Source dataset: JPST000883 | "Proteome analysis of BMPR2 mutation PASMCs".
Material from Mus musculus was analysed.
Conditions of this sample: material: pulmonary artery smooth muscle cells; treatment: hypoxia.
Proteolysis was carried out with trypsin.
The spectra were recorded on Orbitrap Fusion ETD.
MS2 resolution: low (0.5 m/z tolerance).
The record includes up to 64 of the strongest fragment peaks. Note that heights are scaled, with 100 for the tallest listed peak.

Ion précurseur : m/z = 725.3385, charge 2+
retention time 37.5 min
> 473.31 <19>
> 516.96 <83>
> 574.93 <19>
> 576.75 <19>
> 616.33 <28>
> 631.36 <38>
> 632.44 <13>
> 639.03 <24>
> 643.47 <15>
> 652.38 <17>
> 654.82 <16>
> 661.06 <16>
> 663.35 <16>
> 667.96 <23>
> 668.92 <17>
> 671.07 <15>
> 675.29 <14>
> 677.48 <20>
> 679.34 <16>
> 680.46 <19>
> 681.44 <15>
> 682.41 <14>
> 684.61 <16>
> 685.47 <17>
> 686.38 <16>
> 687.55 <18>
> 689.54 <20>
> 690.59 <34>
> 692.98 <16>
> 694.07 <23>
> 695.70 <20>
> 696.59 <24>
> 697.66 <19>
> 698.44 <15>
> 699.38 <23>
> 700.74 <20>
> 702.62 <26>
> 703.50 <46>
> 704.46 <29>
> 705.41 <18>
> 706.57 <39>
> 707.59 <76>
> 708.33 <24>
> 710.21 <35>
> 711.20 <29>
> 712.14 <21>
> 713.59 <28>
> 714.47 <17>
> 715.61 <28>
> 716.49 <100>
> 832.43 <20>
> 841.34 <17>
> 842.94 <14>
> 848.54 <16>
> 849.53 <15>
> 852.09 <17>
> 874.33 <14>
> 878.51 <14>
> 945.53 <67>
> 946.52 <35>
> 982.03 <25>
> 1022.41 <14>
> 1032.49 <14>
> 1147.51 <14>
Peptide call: [+42.0106]-MEDSPTMVKVDR - 0.99
Modifications: acetylation on the N-terminus
Chemical formula: C59H100N16O22S2
Precursor mass error: -1.0 ppm
Measured neutral mass: 1448.662 Da
Order not shown by the fragments: M1-E2, T6-M7, V8-R12
Ions assigned:
m/z 716.49: precursor-H2O²⁺
m/z 516.96: y9²⁺
m/z 945.53: y8
m/z 946.52: y8+i
m/z 616.33: y5
m/z 848.54: y7
m/z 1147.51: y10
m/z 1032.49: y9